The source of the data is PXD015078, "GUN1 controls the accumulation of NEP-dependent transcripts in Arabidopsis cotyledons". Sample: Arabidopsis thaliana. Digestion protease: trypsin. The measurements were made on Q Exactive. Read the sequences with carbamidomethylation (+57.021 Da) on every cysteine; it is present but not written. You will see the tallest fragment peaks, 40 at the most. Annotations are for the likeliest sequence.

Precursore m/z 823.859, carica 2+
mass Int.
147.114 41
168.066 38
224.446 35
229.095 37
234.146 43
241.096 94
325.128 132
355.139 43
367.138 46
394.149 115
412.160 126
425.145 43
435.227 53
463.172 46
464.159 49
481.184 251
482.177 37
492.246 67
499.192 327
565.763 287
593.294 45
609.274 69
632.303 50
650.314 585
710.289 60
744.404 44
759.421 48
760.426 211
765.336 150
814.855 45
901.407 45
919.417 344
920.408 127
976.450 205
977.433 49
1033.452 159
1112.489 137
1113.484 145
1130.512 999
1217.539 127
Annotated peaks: 147.114 = y1 +K; 234.146 = y2 +S; 435.227 = y4 +SN; 492.246 = y5 +G; 593.294 = y6 +T; 650.314 = y7 +G; 765.336 = y8 +N(deam); 919.417 = y10 +PG; 976.450 = y11 +G; 1033.452 = y12 +G; 1130.512 = y13 +P; 565.763 = y13^2; 1217.539 = y14 +S; 609.274 = y14^2; 229.095 = b4; 632.303 = y7-H2O; 901.407 = y10-H2O; 1112.489 = y13-H2O; 1113.484 = y13-NH3; 325.128 = b6-H2O; 412.160 = b7-H2O; 499.192 = b8-H2O; 710.289 = b11-H2O; 814.855 = parent-H2O^2
Best hit: GGGGGGSSPGGPGN(deam)GTGSNSK
Probability: 0.98
Chemical formula: C62H99N23O30 | Monoisotopic mass: 1645.6928 Da | Share of listed intensity explained: 77% | Backbone bonds with an ion: 13 of 20 | Precursor neutral mass: 1645.703 Da | Order not shown by the fragments: G5-S7, P12-G13, S18-N19